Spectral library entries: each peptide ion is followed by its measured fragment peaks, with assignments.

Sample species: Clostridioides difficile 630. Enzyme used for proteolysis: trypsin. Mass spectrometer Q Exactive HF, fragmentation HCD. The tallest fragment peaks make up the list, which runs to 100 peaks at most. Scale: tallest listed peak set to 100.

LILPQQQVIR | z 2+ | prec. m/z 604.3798
115.087(3%)
120.081(1%)
136.076(5%)
175.119(8%) = y1
183.151(1%) = int. LP-CO
185.165(5%) = int. VI-CO
198.124(1%) = int. PQ-CO
199.181(58%) = a2
210.099(4%)
211.144(2%) = int. LP
213.160(1%) = int. VI
226.119(9%) = int. PQ
227.176(49%) = b2
258.108(1%)
272.173(1%)
288.203(4%) = y2
340.261(1%) = b3
354.177(3%) = int. PQQ
368.158(1%)
377.222(3%)
386.228(1%) = y6²⁺
387.272(4%) = y3
426.241(9%) = y7-NH3²⁺
434.754(51%) = y7²⁺
434.823(1%)
482.238(2%) = int. PQQQ
491.297(9%) = y8²⁺
515.332(5%) = y4
581.305(3%) = int. PQQQV
626.361(1%) = y5-NH3
643.390(18%) = y5
694.390(3%) = int. PQQQVI
754.416(4%) = y6-NH3
771.447(15%) = y6
851.470(3%) = y7-NH3
868.500(100%) = y7
930.486(3%)
931.485(3%)
981.585(26%) = y8
1059.529(2%)
1060.539(4%)
1094.673(1%) = y9
1159.606(1%)
ID confidence: secure, 99%

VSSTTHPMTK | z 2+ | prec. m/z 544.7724
102.055(2%)
110.072(21%) = imm(H)
111.092(3%)
112.088(4%)
114.092(3%)
120.081(2%)
129.066(4%)
129.092(2%)
129.103(36%) = y1-H2O
129.113(3%)
130.087(16%) = y1-NH3
133.043(3%)
136.075(7%)
136.085(2%)
141.102(9%)
147.077(3%) = int. SS-CO
147.113(15%) = y1
159.113(51%) = a2
169.098(11%) = b2-H2O
171.077(3%) = int. ST-H2O
175.071(3%) = int. SS
175.119(25%)
187.108(27%) = b2
189.087(3%) = int. ST
210.866(8%)
210.889(4%)
229.101(3%) = int. PM
230.150(6%) = y2-H2O
235.118(3%) = int. HP
238.120(2%)
239.115(7%) = int. TH
242.150(2%)
248.161(26%) = y2
255.061(7%)
255.145(2%)
256.130(8%) = b3-H2O
263.149(2%)
271.661(22%)
272.171(21%)
286.152(18%)
322.152(2%) = int. TTH-H2O
330.149(12%) = int. PMT
340.162(2%) = int. TTH
342.094(2%)
348.154(4%)
356.178(2%)
357.176(2%) = b4-H2O
357.684(3%) = y6²⁺
359.158(2%)
370.211(2%)
378.193(2%)
379.202(8%) = y3
399.115(3%)
399.203(13%) = y7-H2O²⁺
408.209(61%) = y7²⁺
414.214(2%)
427.194(11%) = int. STTH
433.712(7%)
440.229(2%)
442.721(3%) = y8-H2O²⁺
451.725(15%) = y8²⁺
458.243(10%) = y4-H2O
468.223(3%)
476.254(100%) = y4
486.227(11%)
495.241(23%) = y9²⁺
496.217(10%)
510.272(3%)
514.228(14%)
515.222(2%)
524.244(2%)
525.290(10%)
527.294(8%)
535.237(17%)
585.300(4%)
595.296(18%)
596.307(2%)
613.312(21%) = y5
654.337(3%)
655.293(3%)
659.307(2%)
696.341(3%)
711.352(10%)
714.358(22%) = y6
738.321(3%)
742.321(2%)
756.338(3%)
798.399(3%)
815.408(23%) = y7
816.428(5%)
817.341(3%)
843.357(2%)
844.415(4%)
884.429(4%) = y8-H2O
902.440(50%) = y8
924.423(2%) = b9-H2O
932.386(2%)
953.444(2%)
971.455(7%) = y9-H2O
989.473(59%) = y9
ID confidence: secure, 99%